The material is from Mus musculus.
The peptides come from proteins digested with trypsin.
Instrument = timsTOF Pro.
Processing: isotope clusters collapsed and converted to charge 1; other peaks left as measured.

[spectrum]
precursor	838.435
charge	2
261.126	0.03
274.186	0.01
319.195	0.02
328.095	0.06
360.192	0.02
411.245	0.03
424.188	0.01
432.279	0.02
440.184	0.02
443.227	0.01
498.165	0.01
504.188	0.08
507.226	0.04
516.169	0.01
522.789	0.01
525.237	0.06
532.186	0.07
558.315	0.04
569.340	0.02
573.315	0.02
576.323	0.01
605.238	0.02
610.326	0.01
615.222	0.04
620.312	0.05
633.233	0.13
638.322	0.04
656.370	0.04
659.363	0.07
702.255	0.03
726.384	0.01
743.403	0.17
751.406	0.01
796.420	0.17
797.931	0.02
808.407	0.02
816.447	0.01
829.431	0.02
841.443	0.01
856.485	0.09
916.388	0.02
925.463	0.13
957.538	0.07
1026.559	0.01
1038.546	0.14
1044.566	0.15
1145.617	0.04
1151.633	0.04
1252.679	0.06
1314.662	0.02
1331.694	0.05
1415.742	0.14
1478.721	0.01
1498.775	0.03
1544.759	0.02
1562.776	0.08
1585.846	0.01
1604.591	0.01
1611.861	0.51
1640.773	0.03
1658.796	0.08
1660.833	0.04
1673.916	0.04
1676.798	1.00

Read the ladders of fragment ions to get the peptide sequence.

Since the precursor at m/z 838.435 has charge 2+, its neutral mass is 1674.855 Da.

y series, read from the C-terminus, beginning at water plus a proton (19.018):
y2 274.186: +255.168 = tentatively R + V, order unknown
y3 411.245: +137.059 = H
y4 558.315: +147.070 = F
y5 659.363: +101.048 = T
y6 796.420: +137.057 = H
y7 925.463: +129.043 = E
y8 1038.546: +113.083 = L/I
y9 1151.633: +113.087 = L/I
y10 1252.679: +101.046 = T
y11 1415.742: +163.063 = Y
y12 1562.776: +147.034 = M(+15.99)
Gap between the last y ion and the whole peptide (MH+): 113.09 = L/I

b series, N-terminal end first, starting from the mass of a proton (1.007):
b2 261.126: +260.119 = tentatively L/I + M(+15.99), or P + Y, order unknown
b3 424.188: +163.062 = Y
b4 525.237: +101.049 = T
b5 638.322: +113.085 = L/I
b6 751.406: +113.084 = L/I

These singly charged ions give only part of the sequence: LM[+15.9949]YTLLEHTFH[255.168 Da]. Any L could be I.

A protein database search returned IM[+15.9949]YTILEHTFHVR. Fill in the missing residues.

VR accounts for the 255.168 gap (calc. 255.170).
The peptide's calculated mass is 1674.855 Da.

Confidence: confident, 99%
Peak identities: 796.420 (y6) | 1415.742 (y11) | 1038.546 (y8) | 925.463 (y7) | 1562.776 (y12) | 659.363 (y5) | 1252.679 (y10) | 525.237 (b4) | 620.312 (b5-H2O) | 507.226 (b4-H2O) | 558.315 (y4) | 1151.633 (y9) | 638.322 (b5) | 1498.775 (y12-CH4SO) | 411.245 (y3) | 261.126 (b2) | 829.431 (parent-H2O^2) | 360.192 (b3-CH4SO) | 1544.759 (y12-H2O) | 610.326 (a5) | 424.188 (b3) | 751.406 (b6) | 816.447 (b7-CH4SO) | 274.186 (y2) | 576.323 (y9^2)